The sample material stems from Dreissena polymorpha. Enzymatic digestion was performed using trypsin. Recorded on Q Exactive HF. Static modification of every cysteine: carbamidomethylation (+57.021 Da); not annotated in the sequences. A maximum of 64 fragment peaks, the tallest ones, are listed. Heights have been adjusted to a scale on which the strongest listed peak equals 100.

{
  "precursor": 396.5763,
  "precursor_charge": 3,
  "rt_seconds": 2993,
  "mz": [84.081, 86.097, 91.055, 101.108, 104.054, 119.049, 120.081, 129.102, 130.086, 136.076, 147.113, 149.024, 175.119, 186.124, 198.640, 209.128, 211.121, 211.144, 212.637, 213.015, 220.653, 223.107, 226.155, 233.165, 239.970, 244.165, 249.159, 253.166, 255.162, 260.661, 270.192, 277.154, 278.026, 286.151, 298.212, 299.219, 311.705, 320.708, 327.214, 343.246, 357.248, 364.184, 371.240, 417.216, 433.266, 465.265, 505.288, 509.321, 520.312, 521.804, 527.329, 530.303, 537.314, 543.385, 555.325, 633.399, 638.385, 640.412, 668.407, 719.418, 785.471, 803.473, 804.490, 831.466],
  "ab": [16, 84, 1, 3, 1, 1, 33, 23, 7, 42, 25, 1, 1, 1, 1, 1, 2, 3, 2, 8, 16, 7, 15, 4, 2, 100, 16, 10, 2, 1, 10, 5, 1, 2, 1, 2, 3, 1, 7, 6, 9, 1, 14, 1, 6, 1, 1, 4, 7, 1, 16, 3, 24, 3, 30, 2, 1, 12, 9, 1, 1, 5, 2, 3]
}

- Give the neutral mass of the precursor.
  From (m/z − 1.00728) × 3 we get 1186.707 Da.

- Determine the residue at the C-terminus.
  Lysine [K].

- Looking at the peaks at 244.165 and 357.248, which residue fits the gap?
  The spacing comes out at 113.083. That corresponds to leucine or isoleucine (L/I), residue mass 113.084.

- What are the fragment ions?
  immonium K-NH3 (84.081) | immonium L/I (86.097) | immonium K (101.108) | y1-H2O (129.102) | y1-NH3 (130.086) | immonium Y (136.076) | y1 (147.113) | b3^2+ (186.124) | internal IP (211.144) | y2-H2O (226.155) | y2 (244.165) | internal LY-CO (249.159) | b2-NH3 (253.166) | y4^2+ (260.661) | b2 (270.192) | internal LY (277.154) | a3 (343.246) | y3 (357.248) | internal SLY (364.184) | b3 (371.240) | y4 (520.312) | a5 (527.329) | b5-H2O (537.314) | b5 (555.325) | y5 (633.399) | a6 (640.412) | b6 (668.407) | a7 (803.473) | b7 (831.466)

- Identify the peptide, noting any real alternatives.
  {"IRTPSLYIPK": "almost certain"}

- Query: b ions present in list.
  b2, b3, b5, b6 and b7.

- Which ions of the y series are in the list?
  y1, y2, y3, y4 and y5.

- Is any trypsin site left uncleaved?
  1; cleavage was missed after R2.